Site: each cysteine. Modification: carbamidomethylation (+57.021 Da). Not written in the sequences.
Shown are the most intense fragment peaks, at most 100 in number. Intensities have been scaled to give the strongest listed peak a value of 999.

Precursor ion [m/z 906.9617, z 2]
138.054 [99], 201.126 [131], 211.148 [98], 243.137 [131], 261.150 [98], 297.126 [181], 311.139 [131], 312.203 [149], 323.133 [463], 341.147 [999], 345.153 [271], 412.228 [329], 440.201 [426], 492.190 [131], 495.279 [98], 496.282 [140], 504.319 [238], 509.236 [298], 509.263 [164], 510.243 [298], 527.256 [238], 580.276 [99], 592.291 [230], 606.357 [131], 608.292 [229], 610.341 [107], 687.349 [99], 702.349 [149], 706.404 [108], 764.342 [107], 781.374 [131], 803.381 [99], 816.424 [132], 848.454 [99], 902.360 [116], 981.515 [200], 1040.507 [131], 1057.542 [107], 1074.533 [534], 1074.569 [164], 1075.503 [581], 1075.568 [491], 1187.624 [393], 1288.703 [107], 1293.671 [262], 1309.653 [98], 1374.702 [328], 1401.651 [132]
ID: (pyro)-QTQVSVLPEGGETPLFK
Confidence: high, 90%
Mods: cyclisation to pyroglutamate on the N-terminus
Molecular formula: C82H129N19O27
Calculated monoisotopic mass: 1811.9305 Da
Backbone bonds with an ion: 6 of 16
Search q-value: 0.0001
Order not fixed by the main ion series: Q1-Q3, V4-S5, P8-E9, G10-T13, P14-K17
Ion assignments:
323.133  b3-H2O
341.147  b3
504.319  y4
509.236  b5-H2O
527.256  b5
608.292  b6-H2O
848.454  y8
1074.533  y10
1187.624  y11
1309.653  b13

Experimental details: The sample derives from Homo sapiens. Tryptic digest of 4 µg cell lysate injected directly onto a 2 m, 100 µm i.d. monolithic silica C18 capillary column; 8 h gradient at 500 nL/min; TripleTOF 5600. Experimental condition: strain: 201B7 induced pluripotent stem cell line (passage 32); material: cell lysate tryptic digest. The peptides result from digestion with trypsin. Analysis was carried out on TripleTOF 5600.